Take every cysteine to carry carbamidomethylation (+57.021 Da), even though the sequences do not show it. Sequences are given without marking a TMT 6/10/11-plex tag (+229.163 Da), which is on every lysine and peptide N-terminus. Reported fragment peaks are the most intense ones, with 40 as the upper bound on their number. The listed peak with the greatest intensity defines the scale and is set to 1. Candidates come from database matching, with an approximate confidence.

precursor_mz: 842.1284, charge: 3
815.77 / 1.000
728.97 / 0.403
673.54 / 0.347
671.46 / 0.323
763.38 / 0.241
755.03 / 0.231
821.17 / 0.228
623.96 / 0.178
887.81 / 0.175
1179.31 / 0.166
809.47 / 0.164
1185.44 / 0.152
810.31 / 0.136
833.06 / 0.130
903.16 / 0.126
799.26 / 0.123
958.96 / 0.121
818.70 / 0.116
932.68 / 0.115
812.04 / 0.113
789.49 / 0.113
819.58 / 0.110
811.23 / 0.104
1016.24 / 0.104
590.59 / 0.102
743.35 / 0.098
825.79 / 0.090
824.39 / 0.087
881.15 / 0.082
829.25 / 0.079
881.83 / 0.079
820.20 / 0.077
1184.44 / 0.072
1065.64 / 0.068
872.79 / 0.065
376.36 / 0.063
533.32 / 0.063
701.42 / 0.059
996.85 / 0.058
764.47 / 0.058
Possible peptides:
  IGHLLPEEQVYLNQQSGTIR 90%
Calculated monoisotopic mass: 2523.3648 Da; Share of listed intensity explained: 31%; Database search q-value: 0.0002; Protein's organism: Homo sapiens; Residues whose order the peaks leave open: I1-L5, E7-Q9, N13-Q14, S16-R20
Annotated peaks: 673.54 b10++, 763.38 b5+, 755.03 b11++, 623.96 b9++, 1179.31 y10+, 833.06 y14++, 903.16 y8+, 932.68 b14++, 1016.24 y9+, 590.59 y10++, 881.15 y15++, 996.85 b15++, 764.47 b5+ 13C

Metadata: organism=Homo sapiens. Conditions of this sample: run type: fraction series; material: hiPSC-derived pancreatic endocrine cells and adult pancreatic islets (mixed in TMT pool); extract: basic pH reversed-phase peptide fraction. Enzyme used for proteolysis: trypsin. Instrument: Orbitrap Fusion (fragmentation by CID). Expect fragment mass errors of up to 0.5 m/z.